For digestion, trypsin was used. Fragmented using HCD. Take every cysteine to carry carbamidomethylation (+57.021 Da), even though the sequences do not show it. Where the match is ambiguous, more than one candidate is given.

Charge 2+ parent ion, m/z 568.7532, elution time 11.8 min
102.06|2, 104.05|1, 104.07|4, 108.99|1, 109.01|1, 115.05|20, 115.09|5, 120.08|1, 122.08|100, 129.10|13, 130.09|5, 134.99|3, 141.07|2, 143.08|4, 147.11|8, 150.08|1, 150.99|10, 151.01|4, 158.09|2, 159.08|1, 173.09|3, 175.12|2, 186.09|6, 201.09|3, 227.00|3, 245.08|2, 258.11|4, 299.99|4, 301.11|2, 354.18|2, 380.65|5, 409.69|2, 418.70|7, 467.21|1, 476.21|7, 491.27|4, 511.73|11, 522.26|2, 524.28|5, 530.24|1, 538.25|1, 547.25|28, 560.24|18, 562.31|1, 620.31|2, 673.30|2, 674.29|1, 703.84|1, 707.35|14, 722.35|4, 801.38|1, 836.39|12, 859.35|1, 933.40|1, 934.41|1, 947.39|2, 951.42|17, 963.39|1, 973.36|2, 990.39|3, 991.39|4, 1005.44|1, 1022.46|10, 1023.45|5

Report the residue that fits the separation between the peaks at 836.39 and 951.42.
The residue mass of aspartate (D) is 115.03, which matches the gap of 115.03.

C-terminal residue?
Lysine, i.e. K.

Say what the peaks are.
y1 (147.11); y4 (491.27); y6 (707.35); y6^2 (354.18); y7 (836.39); y7^2 (418.70); y8 (951.42); y8^2 (476.21); y9 (1022.46); y9^2 (511.73); b1 (115.05); b2 (186.09); b3 (301.11); b8 (859.35); b9 (990.39); y1-H2O (129.10); y1-NH3 (130.09); y7-H2O^2 (409.69); y8-H2O (933.40); y8-H2O^2 (467.21); y9-NH3 (1005.44); b9-NH3 (973.36); a2 (158.09); p-NH3^2 (560.24); immonium E (102.06); immonium M (104.05)

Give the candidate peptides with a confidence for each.
[Carbamyl]-AADESERGMK (99%)

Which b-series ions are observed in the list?
b1, b2, b3, b8 and b9.